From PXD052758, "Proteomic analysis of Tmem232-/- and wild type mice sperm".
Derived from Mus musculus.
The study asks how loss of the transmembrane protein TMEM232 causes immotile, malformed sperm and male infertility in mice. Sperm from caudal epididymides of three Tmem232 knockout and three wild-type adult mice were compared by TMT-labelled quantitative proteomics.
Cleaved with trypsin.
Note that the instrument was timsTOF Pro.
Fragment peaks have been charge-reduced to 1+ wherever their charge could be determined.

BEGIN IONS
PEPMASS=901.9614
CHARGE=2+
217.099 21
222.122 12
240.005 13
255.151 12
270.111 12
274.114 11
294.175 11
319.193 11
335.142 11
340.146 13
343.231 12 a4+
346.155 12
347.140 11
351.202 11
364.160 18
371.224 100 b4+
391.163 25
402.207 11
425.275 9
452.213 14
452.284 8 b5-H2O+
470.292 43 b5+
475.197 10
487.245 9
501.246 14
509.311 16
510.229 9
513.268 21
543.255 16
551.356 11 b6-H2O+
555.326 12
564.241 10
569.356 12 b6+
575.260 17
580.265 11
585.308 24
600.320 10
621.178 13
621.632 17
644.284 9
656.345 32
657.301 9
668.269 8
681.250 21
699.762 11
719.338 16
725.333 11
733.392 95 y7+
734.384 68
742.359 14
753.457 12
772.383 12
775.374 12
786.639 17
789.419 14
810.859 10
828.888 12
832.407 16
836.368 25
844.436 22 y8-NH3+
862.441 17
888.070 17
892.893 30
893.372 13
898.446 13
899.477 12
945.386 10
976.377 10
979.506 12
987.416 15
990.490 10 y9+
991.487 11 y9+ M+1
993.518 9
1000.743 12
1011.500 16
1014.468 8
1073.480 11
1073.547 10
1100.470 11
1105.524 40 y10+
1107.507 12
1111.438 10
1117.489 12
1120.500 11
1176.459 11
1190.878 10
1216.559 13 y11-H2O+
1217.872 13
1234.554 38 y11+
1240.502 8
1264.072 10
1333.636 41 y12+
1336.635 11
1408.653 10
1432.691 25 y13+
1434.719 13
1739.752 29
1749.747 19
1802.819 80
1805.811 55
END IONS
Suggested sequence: ATVVVVEDEQPGPSTFK (0.90)
Modifications: none; Formula: C80H127N19O28; Monoisotopic mass: 1801.9098 Da; Explained intensity: 27%; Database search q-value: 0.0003; Source protein: SWI/SNF-related matrix-associated actin-dependent regulator of chromatin subfamily A member 1 (Smarca1, Q6PGB8); Species: Mus musculus; Neutral mass: 1801.908 Da; Residues whose order the peaks leave open: A1-V4, E9-Q10, P11-K17